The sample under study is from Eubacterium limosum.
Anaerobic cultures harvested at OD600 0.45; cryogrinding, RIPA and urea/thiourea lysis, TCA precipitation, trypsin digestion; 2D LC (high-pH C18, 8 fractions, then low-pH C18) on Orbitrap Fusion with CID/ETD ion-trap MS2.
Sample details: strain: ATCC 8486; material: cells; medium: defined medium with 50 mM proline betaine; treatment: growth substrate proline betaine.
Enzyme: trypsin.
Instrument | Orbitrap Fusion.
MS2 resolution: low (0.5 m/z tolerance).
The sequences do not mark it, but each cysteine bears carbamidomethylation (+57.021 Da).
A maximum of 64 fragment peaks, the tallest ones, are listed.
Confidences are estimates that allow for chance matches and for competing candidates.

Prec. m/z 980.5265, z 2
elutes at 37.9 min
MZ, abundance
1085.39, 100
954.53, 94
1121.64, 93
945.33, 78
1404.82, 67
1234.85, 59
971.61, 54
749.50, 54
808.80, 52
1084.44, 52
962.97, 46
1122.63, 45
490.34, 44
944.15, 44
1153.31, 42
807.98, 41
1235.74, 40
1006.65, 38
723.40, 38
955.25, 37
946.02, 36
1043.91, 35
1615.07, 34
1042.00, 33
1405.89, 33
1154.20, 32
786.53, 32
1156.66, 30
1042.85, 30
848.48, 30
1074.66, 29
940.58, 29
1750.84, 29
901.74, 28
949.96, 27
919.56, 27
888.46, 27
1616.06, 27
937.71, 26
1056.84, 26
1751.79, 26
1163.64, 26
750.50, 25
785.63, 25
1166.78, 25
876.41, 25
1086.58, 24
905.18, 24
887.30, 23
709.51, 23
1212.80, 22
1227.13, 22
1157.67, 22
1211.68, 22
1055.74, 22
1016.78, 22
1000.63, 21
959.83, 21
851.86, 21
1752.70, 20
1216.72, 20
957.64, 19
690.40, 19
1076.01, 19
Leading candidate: GNSSPIGLIDSGIGGFTVLR
Match confidence: strong, 90%
Monoisotopic mass: 1959.0425 Da
Intensity explained: 36%
Bonds covered: 8 of 19
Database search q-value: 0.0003
Protein: Glutamate racemase (murI, A0ABT5UPL3)
Residues the ladder does not order: G1-S3, P5-I6, G7-L8, G12-I13, G14-R20
Peaks accounted for: 954.53 = b10; 1121.64 = y11; 1404.82 = y14; 1234.85 = y12; 971.61 = precursor-H2O^2+; 749.50 = y7; 1122.63 = y11 isotope; 807.98 = y16^2+; 1235.74 = y12 isotope; 1006.65 = y10; 1615.07 = y16; 1405.89 = y14 isotope; 919.56 = y9; 1616.06 = y16 isotope; 750.50 = y7 isotope; 709.51 = b8-NH3; 1211.68 = b13; 851.86 = y17^2+; 1216.72 = y12-H2O